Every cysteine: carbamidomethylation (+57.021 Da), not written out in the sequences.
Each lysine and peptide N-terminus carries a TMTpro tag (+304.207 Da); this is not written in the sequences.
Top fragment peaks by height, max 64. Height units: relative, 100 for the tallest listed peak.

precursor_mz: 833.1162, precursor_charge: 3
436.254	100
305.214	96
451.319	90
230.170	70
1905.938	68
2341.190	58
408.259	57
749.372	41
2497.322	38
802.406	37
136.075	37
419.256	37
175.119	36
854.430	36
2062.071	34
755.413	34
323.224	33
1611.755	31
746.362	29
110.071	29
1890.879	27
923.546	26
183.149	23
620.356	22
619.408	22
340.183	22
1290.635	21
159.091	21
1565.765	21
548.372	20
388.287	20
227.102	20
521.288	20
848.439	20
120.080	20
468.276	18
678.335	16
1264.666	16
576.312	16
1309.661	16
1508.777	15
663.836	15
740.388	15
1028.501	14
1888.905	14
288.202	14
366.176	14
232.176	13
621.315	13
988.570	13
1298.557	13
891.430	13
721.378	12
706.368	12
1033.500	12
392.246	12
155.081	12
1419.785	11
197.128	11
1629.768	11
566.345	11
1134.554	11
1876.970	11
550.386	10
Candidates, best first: {"MPIESSENPERPFLDK": 0.90}
Modifications: only the fixed ones; Chemical formula: C98[13C]14H179N23[15N]4O34S; Error: +3.5 ppm; Bond coverage: 5 of 15; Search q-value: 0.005; Protein match: Cyclin-T1 (Ccnt1, Q9QWV9); Precursor neutral mass: 2496.327 Da; Order not shown by the fragments: P2-E7, N8-R11, P12-L14
Matched peaks:
- imm(F), 120.080
- intact tag, 305.214
- int. PIE, 340.183
- a1, 408.259
- b1, 436.254
- y1, 451.319
- y2, 566.345
- y5, 923.546
- y9, 1419.785
- y15, 2062.071
- precursor, 2497.322

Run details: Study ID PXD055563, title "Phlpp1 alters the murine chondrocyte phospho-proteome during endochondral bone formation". Taxon: Mus musculus. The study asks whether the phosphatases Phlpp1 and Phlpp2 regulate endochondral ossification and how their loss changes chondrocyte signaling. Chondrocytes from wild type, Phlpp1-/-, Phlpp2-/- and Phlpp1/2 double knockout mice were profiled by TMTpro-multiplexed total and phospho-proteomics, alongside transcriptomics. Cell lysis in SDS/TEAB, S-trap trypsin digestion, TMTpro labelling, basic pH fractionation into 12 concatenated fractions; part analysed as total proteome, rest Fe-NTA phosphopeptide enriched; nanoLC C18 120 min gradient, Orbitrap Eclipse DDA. Sample details: material: chondrocytes; extract: total protein (unenriched); fraction: 01. Enzymatic digestion was performed using trypsin.